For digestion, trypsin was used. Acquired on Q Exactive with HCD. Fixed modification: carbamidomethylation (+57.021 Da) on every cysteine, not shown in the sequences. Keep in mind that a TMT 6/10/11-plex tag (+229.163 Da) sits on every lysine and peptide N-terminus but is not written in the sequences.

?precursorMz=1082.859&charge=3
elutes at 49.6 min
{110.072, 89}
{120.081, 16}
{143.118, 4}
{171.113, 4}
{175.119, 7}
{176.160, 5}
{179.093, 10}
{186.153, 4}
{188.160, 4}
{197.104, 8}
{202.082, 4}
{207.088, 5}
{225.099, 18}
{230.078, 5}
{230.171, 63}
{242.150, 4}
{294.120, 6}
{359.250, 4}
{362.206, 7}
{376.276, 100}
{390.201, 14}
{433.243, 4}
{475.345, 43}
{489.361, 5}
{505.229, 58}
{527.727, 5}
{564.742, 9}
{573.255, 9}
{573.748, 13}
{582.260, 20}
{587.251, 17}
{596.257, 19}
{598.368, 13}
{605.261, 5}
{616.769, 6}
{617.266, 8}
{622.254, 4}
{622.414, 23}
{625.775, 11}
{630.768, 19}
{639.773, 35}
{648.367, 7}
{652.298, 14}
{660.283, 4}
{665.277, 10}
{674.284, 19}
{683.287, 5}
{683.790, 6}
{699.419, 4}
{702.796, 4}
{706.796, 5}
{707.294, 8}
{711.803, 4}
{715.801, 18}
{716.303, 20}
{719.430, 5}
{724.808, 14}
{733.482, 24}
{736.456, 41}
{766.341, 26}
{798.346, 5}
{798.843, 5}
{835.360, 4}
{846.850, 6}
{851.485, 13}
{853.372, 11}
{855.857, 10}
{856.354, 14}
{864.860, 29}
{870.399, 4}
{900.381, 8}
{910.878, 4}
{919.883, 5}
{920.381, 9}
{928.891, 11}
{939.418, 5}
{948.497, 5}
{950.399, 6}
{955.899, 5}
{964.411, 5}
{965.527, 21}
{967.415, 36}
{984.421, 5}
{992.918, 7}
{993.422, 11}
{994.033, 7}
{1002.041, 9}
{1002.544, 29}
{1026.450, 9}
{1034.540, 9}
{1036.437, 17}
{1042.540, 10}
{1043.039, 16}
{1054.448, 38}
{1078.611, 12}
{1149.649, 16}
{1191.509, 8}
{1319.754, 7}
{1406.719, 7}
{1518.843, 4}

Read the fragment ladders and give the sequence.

Since the precursor at m/z 1082.859 has charge 3+, its neutral mass is 3245.555 Da.

y ladder (C-terminus first), start = water + proton (19.018):
y1 376.276: +357.258 = K(+229.16)
y2 475.345: +99.069 = V
y3 622.414: +147.069 = F
y4 736.456: +114.042 = N
y5 851.485: +115.029 = D
y6 965.527: +114.042 = N
y7 1078.611: +113.084 = L/I
y8 1149.649: +71.038 = A
y10 1319.754: +170.105 = a mass that would fit A + V, or G + L/I
y? 1518.843: +199.089 = a mass that would fit A + Q
Last y ion to whole peptide (MH+): 1727.72 = a gap (residues unknown)

b series, reading in from the N-terminus, initial value a proton (1.007):
b1 390.201: +389.194 = C(+57.02) with the terminal +229.16
b2 505.229: +115.028 = D
b3 652.298: +147.069 = F
b4 766.341: +114.043 = N
b5 853.372: +87.031 = S
b6 967.415: +114.043 = N
b7 1054.448: +87.033 = S
b8 1191.509: +137.061 = H

Across the two ladders, b 1191.509 to the complement of y 1518.843: 537.22 = a gap (residues unknown)

Reading, N- to C-terminus: CDFNSNSH(537.22 Da)(199.089 Da)(170.105 Da)ALNDNFVK (unresolved stretches are given as masses). L is written for L/I.

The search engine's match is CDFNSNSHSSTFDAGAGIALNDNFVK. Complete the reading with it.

SSTFD weighs 537.207, for the gap of 537.22.
AGA weighs 199.096, for the gap of 199.089.
GI weighs 170.106, for the gap of 170.105.
The peptide's calculated mass is 3245.545 Da.

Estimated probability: 99%
Identified fragments: 376.276 -> y1 +K | 475.345 -> y2 +V | 622.414 -> y3 +F | 736.456 -> y4 +N | 851.485 -> y5 +D | 965.527 -> y6 +N | 1078.611 -> y7 +L | 1149.649 -> y8 +A | 1319.754 -> y10 +GI | 1518.843 -> y13 +AGA | 390.201 -> b1 +C | 505.229 -> b2 +D | 652.298 -> b3 +F | 766.341 -> b4 +N | 853.372 -> b5 +S | 967.415 -> b6 +N | 1054.448 -> b7 +S | 1191.509 -> b8 +H | 596.257 -> b8^2+ | 639.773 -> b9^2+ +S | 683.287 -> b10^2+ +S | 864.860 -> b13^2+ +TFD | 900.381 -> b14^2+ +A | 928.891 -> b15^2+ +G | 964.411 -> b16^2+ +A | 992.918 -> b17^2+ +G | 359.250 -> y1-17 | 719.430 -> y4-17 | 948.497 -> y6-17 | 835.360 -> b5-18 | 1036.437 -> b7-18 | 587.251 -> b8-18^2+ | 630.768 -> b9-18^2+ | 674.284 -> b10-18^2+ | 724.808 -> b11-18^2+ | 798.346 -> b12-18^2+ | 855.857 -> b13-18^2+ | 856.354 -> b13-17^2+ | 919.883 -> b15-18^2+ | 920.381 -> b15-17^2+ | 955.899 -> b16-17^2+ | 362.206 -> a1 | 939.418 -> a6 | 1026.450 -> a7 | 143.118 -> internal GI-28 | 171.113 -> internal GI | 197.104 -> internal SH-28 | 202.082 -> internal NS | 207.088 -> internal SH-18 | 225.099 -> internal SH | 230.078 -> internal ND | 242.150 -> internal AGI | 110.072 -> imm H | 120.081 -> imm F | 230.171 -> intact tag | 683.790 -> b10^2+ isotope | 798.843 -> b12-18^2+ isotope | 993.422 -> b17^2+ isotope